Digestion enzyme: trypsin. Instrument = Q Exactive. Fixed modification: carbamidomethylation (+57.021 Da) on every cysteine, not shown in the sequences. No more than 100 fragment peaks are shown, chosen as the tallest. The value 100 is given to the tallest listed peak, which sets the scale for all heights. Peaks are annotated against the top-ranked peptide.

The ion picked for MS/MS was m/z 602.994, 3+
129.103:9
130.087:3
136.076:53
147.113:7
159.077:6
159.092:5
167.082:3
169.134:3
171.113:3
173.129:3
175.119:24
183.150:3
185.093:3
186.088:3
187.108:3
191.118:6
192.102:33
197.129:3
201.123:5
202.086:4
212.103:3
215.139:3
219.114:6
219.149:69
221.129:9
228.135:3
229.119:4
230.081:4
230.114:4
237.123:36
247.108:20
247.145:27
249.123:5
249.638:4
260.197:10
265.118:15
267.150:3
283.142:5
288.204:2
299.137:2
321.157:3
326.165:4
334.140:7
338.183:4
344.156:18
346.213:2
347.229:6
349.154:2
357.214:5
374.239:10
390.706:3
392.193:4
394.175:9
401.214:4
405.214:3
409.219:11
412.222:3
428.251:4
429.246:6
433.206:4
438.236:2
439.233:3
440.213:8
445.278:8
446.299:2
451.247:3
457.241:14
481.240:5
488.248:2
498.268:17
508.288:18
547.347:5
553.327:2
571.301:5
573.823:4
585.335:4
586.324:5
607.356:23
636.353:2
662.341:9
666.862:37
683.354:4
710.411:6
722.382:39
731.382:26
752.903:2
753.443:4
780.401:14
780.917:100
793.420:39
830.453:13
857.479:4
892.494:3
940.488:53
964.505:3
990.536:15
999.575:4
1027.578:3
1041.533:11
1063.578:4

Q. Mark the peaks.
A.
y(1) 175.119
y(3) 401.214
y(4) 498.268
y(4)^2 249.638
y(6) 683.354
y(7) 780.401
y(7)^2 390.706
y(9) 990.536
y(10)^2 573.823
y(11)^2 666.862
y(12)^2 731.382
y(13)^2 780.917
y(14)^2 830.453
b(2) 247.145
b(3) 346.213
b(6)^2 409.219
b(8) 1027.578
y(4)-NH3 481.240
y(8)-H2O^2 438.236
y(12)-H2O^2 722.382
b(4)-H2O 457.241
a(2) 219.149
a(8) 999.575
internal GQ 186.088
internal VE-CO 201.123
internal VE 229.119
internal PGQ 283.142
internal WRPI 553.327
internal VEWR 571.301
Imm-W 159.092

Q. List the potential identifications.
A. FVVEWRPIPGQPPER (confidence 0.99)
Likely also present: YTFADVVAYR, 2+, precursor 602.80. Ions: b(2) 265.118, y(2) 338.183, y(4) 508.288, y(5) 607.356, y(7) 793.420, y(8) 940.488, y(9) 1041.533